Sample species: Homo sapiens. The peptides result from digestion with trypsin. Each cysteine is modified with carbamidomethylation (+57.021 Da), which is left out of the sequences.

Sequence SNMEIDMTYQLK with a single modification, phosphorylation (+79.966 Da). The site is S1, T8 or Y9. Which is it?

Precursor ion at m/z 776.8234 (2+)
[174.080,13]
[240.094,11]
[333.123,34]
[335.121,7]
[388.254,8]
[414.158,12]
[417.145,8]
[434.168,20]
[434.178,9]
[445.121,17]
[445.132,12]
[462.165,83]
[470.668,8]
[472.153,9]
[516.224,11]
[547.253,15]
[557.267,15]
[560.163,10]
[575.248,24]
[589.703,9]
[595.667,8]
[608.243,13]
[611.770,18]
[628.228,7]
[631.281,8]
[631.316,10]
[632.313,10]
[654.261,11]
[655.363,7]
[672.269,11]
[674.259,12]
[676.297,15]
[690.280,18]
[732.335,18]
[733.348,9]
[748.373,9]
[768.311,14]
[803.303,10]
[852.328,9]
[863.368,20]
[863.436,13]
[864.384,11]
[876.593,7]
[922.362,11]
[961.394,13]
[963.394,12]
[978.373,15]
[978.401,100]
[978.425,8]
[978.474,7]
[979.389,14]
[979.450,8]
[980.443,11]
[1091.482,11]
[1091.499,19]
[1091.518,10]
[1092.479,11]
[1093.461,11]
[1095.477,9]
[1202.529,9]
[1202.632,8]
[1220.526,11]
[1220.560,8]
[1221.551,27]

The position is Y9, as in SNMEIDMTY[+79.9663]QLK. The evidence from y4+ at 631.281 and b8+ at 922.362 fits Y9 and not T8. b3+ at 333.123, b4+ at 462.165 and y7+ at 978.401 can be matched with the modification on Y9, but not with it on S1.

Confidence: near certain, 99%
Assignments: b3+ 333.12; y3+ 388.25; a4+ 434.17; b4-NH3+ 445.13; b4+ 462.17; a5+ 547.25; b5+ 575.25; y4+ 631.28; b6-H2O+ 672.27; y10++ 676.30; b6+ 690.28; y5+ 732.34; p-NH3++ 768.31; b7-H2O+ 803.30; y6+ 863.37; b8+ 922.36; y7+ 978.40; y8+ 1091.48; y8+ 13C 1092.48; y9-H2O+ 1202.53; y9+ 1220.53